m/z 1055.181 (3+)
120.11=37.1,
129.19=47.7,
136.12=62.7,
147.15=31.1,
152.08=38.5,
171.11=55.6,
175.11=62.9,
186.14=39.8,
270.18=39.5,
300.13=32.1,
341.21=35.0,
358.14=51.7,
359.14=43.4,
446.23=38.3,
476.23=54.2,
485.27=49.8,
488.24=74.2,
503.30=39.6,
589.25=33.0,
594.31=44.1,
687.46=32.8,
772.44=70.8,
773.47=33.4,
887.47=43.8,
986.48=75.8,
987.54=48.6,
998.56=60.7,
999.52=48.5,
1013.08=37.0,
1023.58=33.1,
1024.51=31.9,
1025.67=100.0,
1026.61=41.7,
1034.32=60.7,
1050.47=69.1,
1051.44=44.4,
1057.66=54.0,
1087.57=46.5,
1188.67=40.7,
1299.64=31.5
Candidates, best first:
#1 GRFDM[Oxidation]IISNPPFHDGM[Oxidation]QTSLDAAQTLIR (high)
Order not fixed by the main ion series: G1-D4, M5-N9, P10-Q17, S19-L20, A22-I27
Ion assignments:
175.11,y1
772.44,y7
887.47,y8
1087.57,y10
1188.67,y11
1057.66,y19^2+
476.23,b4
1050.47,b9
270.18,y2-18
186.14,a2
120.11,F immonium
773.47,y7 M+1
1051.44,b9 M+1

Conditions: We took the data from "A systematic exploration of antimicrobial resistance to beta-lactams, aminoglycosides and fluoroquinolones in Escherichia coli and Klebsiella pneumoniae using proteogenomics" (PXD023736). Material from Escherichia coli was analysed. The sample: material: cell pellet; medium: Mueller-Hinton II broth; time: overnight culture. Proteolysis was carried out with trypsin. The fragmentation method was HCD, and the measurements were made on Orbitrap Fusion Lumos. Fragment m/z values are accurate only to about 0.5.